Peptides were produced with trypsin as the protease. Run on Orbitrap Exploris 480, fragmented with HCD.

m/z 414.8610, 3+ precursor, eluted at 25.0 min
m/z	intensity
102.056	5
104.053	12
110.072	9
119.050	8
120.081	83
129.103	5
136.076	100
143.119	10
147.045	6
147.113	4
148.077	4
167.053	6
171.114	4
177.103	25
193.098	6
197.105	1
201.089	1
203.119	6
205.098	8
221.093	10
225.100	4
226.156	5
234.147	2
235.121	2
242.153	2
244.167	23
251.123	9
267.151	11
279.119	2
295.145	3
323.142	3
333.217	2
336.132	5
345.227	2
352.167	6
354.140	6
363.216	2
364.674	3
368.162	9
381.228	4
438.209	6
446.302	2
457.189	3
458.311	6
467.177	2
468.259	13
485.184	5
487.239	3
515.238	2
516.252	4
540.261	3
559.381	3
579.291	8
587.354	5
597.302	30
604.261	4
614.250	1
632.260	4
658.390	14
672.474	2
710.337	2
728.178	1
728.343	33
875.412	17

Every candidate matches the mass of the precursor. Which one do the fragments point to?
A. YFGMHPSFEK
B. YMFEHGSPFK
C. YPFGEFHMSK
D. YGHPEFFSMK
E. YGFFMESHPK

E (YGFFMESHPK). Ion types: b and y; matched: 5 for A, 2 for B, 3 for C, 3 for D and 12 for E.

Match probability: 99%
Peak identities:
* 102.06 = imm E
* 104.05 = imm M
* 110.07 = imm H
* 120.08 = imm F
* 129.10 = y1-H2O
* 136.08 = imm Y
* 147.11 = y1
* 177.10 = int(GF-CO)
* 193.10 = a2
* 197.11 = int(SH-CO)
* 205.10 = int(GF)
* 221.09 = b2
* 225.10 = int(SH)
* 226.16 = y2-H2O
* 235.12 = int(HP)
* 244.17 = y2
* 251.12 = int(FM-CO)
* 267.15 = int(FF-CO)
* 279.12 = int(FM)
* 295.15 = int(FF)
* 336.13 = int(ESH-H2O)
* 352.17 = int(GFF)
* 354.14 = int(ESH)
* 363.22 = y3-H2O
* 364.67 = y6^2
* 368.16 = b3
* 381.23 = y3
* 438.21 = y7^2
* 468.26 = y4
* 485.18 = int(MESH)
* 540.26 = y9^2
* 579.29 = y5-H2O
* 597.30 = y5
* 710.34 = y6-H2O
* 728.34 = y6
* 875.41 = y7